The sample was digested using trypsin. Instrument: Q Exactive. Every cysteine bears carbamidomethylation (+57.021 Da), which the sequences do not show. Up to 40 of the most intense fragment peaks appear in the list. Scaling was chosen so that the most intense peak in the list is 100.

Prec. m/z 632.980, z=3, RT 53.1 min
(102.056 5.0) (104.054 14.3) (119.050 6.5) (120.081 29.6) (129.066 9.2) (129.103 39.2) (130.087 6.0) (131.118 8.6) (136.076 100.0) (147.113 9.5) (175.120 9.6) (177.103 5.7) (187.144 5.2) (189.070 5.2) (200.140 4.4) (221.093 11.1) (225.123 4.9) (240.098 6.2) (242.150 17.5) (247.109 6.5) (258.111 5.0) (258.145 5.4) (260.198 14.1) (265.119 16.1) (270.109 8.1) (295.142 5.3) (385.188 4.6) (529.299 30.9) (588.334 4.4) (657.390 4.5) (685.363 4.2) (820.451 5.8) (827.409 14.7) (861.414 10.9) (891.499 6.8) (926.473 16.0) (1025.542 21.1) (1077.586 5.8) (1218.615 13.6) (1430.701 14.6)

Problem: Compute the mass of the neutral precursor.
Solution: 1895.918 Da; that is (m/z − 1.00728) times 3.

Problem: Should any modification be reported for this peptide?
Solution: No, none to report.

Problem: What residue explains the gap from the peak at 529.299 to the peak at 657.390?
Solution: Between the peaks lies a gap of 128.091, matching lysine (K), for which the residue mass is 128.095.

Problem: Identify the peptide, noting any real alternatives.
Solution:
1. YGMGFYTSVAYKPGDLK: 0.99

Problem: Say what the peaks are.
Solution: imm(Y) 136.076, y1-H2O 129.103, y5 529.299, imm(F) 120.081, int(YT) 265.119, imm(M) 104.054, y2 260.198, b2 221.093, y1 147.113, int(PGD) 270.109, y8 891.499, int(YT-H2O) 247.109, y1-NH3 130.087, y7 820.451, y10 1077.586, int(SVA) 258.145, int(GM) 189.070, y6 657.390

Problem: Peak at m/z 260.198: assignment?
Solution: m/z 260.198 represents y2, namely the last 2 residues (LK), charge 1+.

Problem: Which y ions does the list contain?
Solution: y1, y2, y5, y6, y7, y8 and y10.

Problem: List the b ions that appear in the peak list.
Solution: b2.